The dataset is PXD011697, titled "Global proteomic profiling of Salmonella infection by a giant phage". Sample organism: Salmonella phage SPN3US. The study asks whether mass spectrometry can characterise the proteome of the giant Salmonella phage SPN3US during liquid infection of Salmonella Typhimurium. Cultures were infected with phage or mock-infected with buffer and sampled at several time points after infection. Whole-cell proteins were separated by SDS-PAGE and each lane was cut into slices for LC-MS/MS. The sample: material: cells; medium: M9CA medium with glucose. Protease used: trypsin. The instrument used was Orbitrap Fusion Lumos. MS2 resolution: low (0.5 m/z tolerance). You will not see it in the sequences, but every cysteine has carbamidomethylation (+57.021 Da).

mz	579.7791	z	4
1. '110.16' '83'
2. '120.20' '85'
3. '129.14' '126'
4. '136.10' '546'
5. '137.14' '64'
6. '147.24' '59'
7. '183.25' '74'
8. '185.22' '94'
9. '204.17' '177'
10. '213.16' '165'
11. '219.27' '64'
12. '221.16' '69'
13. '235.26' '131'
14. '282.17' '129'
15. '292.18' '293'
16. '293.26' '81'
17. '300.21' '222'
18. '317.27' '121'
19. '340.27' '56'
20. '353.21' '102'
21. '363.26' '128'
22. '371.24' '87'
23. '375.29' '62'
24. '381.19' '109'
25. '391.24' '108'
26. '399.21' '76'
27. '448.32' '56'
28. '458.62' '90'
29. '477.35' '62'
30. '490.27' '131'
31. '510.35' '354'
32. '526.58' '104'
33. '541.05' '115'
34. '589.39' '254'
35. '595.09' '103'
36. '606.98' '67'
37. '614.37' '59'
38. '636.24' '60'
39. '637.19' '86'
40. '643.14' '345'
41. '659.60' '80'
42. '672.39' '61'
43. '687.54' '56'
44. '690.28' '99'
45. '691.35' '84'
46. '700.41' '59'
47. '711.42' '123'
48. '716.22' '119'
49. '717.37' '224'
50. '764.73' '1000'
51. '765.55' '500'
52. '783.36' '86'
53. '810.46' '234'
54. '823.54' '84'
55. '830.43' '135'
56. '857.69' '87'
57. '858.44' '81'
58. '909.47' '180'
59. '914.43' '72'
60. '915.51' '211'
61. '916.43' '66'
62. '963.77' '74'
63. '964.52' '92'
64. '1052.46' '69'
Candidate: AGYVPDSVPLEHHMFGMMLGK (99%)
Modifications: none
Elemental formula: C104H158N26O28S3
Precursor mass error: -1.2 ppm
Matched intensity: 51%
Order not fixed by the main ion series: A1-G2, P5-D6, G16-M17
Fragment ions: immonium H (110.16), immonium F (120.20), b2 (129.14), immonium Y (136.10), y1 (147.24), y2 (204.17), b3 (292.18), y3-NH3 (300.21), y3 (317.27), a4 (363.26), b4 (391.24), y4 (448.32), y13^3 (510.35), y9^2 (526.58), y10^2 (595.09), y6 (636.24), y17^3 (643.14), y11^2 (659.60), b7-H2O (672.39), b7 (690.28), y12^2 (716.22), y13^2 (764.73), y7 (783.36), y15^2 (857.69), y8 (914.43), y17^2 (963.77)